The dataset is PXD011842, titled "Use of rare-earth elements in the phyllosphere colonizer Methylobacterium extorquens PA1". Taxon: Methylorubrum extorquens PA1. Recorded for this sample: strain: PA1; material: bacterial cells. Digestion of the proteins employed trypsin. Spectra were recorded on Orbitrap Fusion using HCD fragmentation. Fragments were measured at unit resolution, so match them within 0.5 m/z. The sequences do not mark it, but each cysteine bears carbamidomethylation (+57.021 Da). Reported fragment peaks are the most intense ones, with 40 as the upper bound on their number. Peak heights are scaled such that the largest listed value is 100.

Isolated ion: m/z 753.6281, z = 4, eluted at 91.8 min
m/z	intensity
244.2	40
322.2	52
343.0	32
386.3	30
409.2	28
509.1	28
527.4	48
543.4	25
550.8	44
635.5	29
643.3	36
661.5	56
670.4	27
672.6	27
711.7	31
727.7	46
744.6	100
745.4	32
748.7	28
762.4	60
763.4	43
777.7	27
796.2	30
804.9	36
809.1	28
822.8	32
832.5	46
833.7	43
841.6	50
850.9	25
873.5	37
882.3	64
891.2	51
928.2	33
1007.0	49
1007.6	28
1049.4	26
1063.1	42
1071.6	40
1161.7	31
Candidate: QDVTAQQVETMVETYKGVIETGGGTIEK
Chance of being right: 90%
Could also be: none close
Precursor error: +0.9 ppm; Share of listed intensity explained: 30%; Backbone bonds with an ion: 10 of 27; Neutral mass: 3010.483 Da
Peak identities: 244.2 [b2], 343.0 [b3], 386.3 [b7++], 643.3 [b6], 661.5 [y7], 762.4 [y8], 841.6 [y16++], 850.9 [y24-H2O+++], 891.2 [y17++], 1007.0 [y19++], 1071.6 [y20++]